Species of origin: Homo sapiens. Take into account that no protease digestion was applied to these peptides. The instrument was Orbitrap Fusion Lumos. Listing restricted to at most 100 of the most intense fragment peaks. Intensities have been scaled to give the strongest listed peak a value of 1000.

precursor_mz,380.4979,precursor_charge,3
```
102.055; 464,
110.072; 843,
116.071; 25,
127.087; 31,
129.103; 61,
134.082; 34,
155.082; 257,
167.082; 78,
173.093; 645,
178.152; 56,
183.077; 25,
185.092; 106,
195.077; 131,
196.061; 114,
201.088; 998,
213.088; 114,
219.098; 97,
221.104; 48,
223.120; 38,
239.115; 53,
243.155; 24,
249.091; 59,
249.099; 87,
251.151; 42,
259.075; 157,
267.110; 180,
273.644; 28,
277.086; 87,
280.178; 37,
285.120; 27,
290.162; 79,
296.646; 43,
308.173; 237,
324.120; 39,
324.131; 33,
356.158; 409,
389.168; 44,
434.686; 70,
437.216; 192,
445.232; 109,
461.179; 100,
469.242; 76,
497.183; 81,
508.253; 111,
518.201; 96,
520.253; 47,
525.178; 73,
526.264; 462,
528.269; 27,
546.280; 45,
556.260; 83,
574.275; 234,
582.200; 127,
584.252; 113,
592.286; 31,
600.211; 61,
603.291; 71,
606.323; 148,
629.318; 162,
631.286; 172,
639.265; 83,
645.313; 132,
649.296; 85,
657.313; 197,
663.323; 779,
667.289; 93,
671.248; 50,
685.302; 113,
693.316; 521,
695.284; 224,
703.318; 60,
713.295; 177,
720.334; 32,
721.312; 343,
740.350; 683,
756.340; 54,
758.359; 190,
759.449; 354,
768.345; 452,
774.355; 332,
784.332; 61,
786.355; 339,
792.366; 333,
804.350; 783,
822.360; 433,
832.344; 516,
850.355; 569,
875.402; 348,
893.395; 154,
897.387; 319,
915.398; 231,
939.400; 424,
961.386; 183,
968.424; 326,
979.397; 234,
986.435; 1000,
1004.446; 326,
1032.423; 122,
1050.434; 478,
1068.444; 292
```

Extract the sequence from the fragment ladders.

The 3+ precursor ion, m/z 380.4979, has neutral mass 1138.472 Da.

Beginning at water plus a proton (19.018), read the y ions from the C-terminus:
y2 219.098: +200.080 = maybe A + E, or C + P; order not shown
y3 356.158: +137.060 = H
y4 469.242: +113.084 = L/I
y5 526.264: +57.022 = G
y6 663.323: +137.059 = H
y7 792.366: +129.043 = E
y8 939.400: +147.034 = M(+15.99)
y9 1068.444: +129.044 = E
MH+ - last y ion: 71.04 = A

b series, read from the N-terminus, beginning at a proton (1.007):
b2 201.088: +200.081 = maybe A + E, or C + P; order not shown
b ion 671.248: +470.160 = a gap that this step does not resolve
b ion 784.332: +113.084 = L/I
b ion 1050.434: +266.102 = maybe E + H; order not shown
Going from the last b ion to the whole peptide (MH+ minus water): 71.03 = A

b 1050.434 plus y 219.098 differs from the neutral mass plus two protons by 129.05 = E

Assigned peptide AEM[+15.9949]EHGLHEA, theoretical mass 1138.471 Da. Caveat: nothing in these steps tells L from I.

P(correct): 0.99
Fragment assignments: b9-CH4SO (986.44), b2 (201.09), immonium H (110.07), y6 (663.32), a2 (173.09), b9 (1050.43), immonium E (102.06), y5 (526.26), y8 (939.40), y3 (356.16), y8-CH4SO (875.40), y7 (792.37), y7-H2O (774.36), y9-CH4SO (1004.45), y9 (1068.44), internal HGL (308.17), internal EHGL (437.22), y6-H2O (645.31), b9-H2O (1032.42), y5-H2O (508.25), internal HGLH (445.23), y2 (219.10), y4 (469.24), b7 (784.33), a7 (756.34), b6 (671.25), internal EHG (324.13), b7-CH4SO (720.33), b2-H2O (183.08)